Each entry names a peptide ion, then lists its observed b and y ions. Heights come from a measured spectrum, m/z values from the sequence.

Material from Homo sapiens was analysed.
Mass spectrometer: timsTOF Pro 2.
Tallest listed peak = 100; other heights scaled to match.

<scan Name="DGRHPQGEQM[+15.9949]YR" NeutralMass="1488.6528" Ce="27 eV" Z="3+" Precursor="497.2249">
<peak_mz>282.138 329.157 374.678 439.199 464.203 466.216 485.218 503.228 512.729 581.259 613.276 691.327 799.340 927.399</peak_mz>
<RelativeIntensity>61.4 50.6 67.5 50.6 80.7 85.5 19.3 100.0 51.8 37.4 66.3 28.9 81.9 44.6</RelativeIntensity>
<ann>"b5(2+)" "b3" "b7(2+)" "b8(2+)" "y7(2+)" "b4" "y3" "b9(2+)" "y8(2+)" "y9(2+)" "y4" "b6" "y6" "y7"</ann>
</scan>

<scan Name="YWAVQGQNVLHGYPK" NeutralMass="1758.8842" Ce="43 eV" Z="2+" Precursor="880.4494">
<peak_mz>244.166 350.150 407.229 421.187 464.250 520.255 601.309 648.314 705.336 714.393 813.462 927.505 1046.505 1055.563 1112.585 1159.589 1240.643 1296.648 1339.712 1353.670 1410.749 1516.733</peak_mz>
<RelativeIntensity>18.8 90.2 32.0 100.0 45.9 51.7 63.9 9.0 30.3 91.0 9.0 9.0 8.2 21.3 44.3 41.8 45.9 18.0 24.6 20.5 41.0 18.0</RelativeIntensity>
<ann>"y2" "b2" "y3" "b3" "y4" "b4" "y5" "b5" "b6" "y6" "y7" "y8" "b9" "y9" "y10" "b10" "y11" "b11" "y12" "b12" "y13" "b13"</ann>
</scan>

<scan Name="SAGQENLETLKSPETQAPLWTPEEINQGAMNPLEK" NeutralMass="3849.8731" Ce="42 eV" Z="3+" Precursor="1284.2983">
<peak_mz>486.292 600.335 835.906 998.005 1034.014 1043.500 1101.536 1133.562 1141.569 1184.086 1214.620 1375.680 1404.697 1461.239 1670.805</peak_mz>
<RelativeIntensity>53.7 21.3 63.9 10.2 29.6 9.3 10.2 46.3 100.0 83.3 25.9 43.5 46.3 9.3 10.2</RelativeIntensity>
<ann>"y4" "y5" "y15(2+)" "b19(2+)" "y18(2+)" "b10" "y10" "y20(2+)" "b21(2+)" "y21(2+)" "y11" "b25(2+)" "y25(2+)" "y26(2+)" "y15"</ann>
</scan>

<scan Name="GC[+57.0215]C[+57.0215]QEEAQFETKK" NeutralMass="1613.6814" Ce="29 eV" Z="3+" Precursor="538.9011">
<peak_mz>490.756 506.149 635.191 780.425 851.462</peak_mz>
<RelativeIntensity>100.0 16.2 75.0 75.0 17.7</RelativeIntensity>
<ann>"y8(2+)" "b4" "b5" "y6" "y7"</ann>
</scan>

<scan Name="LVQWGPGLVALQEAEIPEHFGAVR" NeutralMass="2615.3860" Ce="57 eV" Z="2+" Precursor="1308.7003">
<peak_mz>341.218 686.373 912.469 950.546 1021.583 1666.855</peak_mz>
<RelativeIntensity>41.4 100.0 27.6 50.0 17.2 46.6</RelativeIntensity>
<ann>"b3" "y6" "y8" "b9" "b10" "y15"</ann>
</scan>

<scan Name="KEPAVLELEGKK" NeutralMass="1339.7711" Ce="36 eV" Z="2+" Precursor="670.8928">
<peak_mz>258.145 332.229 461.272 525.303 574.356 638.387 703.398 816.483 915.551 986.588 1066.578 1083.641 1194.673</peak_mz>
<RelativeIntensity>84.4 86.5 10.4 31.2 24.0 52.1 58.3 26.0 12.5 27.1 58.3 100.0 76.0</RelativeIntensity>
<ann>"b2" "y3" "y4" "b5" "y5" "b6" "y6" "y7" "y8" "y9" "b10" "y10" "b11"</ann>
</scan>

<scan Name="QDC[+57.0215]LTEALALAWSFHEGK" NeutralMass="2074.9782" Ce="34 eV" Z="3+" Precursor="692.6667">
<peak_mz>470.236 617.304 704.336 890.416 1002.456 1074.537 1145.574</peak_mz>
<RelativeIntensity>87.5 25.0 83.3 100.0 81.2 22.9 75.0</RelativeIntensity>
<ann>"y4" "y5" "y6" "y7" "b9" "y9" "y10"</ann>
</scan>